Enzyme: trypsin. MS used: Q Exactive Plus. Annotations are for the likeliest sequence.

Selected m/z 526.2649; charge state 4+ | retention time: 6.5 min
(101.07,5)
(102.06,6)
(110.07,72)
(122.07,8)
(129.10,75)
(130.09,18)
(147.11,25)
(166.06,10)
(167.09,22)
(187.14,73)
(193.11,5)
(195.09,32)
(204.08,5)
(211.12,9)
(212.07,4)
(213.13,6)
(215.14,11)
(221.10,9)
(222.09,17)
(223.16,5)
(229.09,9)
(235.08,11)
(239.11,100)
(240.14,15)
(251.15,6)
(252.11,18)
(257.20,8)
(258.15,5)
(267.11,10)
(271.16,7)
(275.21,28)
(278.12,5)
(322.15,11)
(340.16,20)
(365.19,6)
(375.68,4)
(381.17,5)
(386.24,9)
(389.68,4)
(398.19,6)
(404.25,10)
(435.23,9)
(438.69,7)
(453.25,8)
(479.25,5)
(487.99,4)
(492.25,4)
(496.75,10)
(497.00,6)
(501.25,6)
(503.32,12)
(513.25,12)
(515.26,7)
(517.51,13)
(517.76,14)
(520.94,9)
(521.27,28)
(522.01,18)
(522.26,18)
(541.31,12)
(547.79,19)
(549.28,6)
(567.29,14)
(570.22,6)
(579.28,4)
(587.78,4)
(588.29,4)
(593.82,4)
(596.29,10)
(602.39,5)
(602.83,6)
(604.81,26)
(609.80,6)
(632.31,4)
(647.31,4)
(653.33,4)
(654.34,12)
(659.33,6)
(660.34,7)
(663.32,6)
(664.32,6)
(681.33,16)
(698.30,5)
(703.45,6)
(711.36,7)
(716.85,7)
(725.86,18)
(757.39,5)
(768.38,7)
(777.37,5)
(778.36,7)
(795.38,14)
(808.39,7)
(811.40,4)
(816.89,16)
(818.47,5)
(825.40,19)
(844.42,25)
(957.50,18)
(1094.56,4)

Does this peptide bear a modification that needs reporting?
No reportable modification.

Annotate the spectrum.
147.11 y1
275.21 y2
404.25 y3
541.31 y4
271.16 y4²⁺
757.39 y6
844.42 y7
957.50 y8
479.25 y8²⁺
1094.56 y9
547.79 y9²⁺
604.81 y10²⁺
654.34 y11²⁺
711.36 y12²⁺
768.38 y13²⁺
825.40 y14²⁺
239.11 b2
340.16 b3
453.25 b4
567.29 b5
681.33 b6
795.38 b7
398.19 b7²⁺
716.85 b13²⁺
129.10 y1-H2O
130.09 y1-NH3
257.20 y2-H2O
386.24 y3-H2O
653.33 y5-NH3
596.29 y10-NH3²⁺
816.89 y14-NH3²⁺
221.10 b2-H2O
322.15 b3-H2O
435.23 b4-H2O
549.28 b5-H2O
663.32 b6-H2O
777.37 b7-H2O
389.68 b7-NH3²⁺
211.12 a2
522.01 precursor-NH3⁴⁺
187.14 internal TI-CO
215.14 internal TI
223.16 internal HL-CO
229.09 internal NN
240.14 internal EK-H2O
251.15 internal HL
252.11 internal NH
258.15 internal EK
267.11 internal EH
365.19 internal NHL
102.06 immonium E
110.07 immonium H
522.26 precursor-NH3⁴⁺ isotope

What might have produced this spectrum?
{"THTINNNVNHLSSEHEKK": "99%"}

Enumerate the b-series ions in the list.
b2, b3, b4, b5, b6, b7 and b13.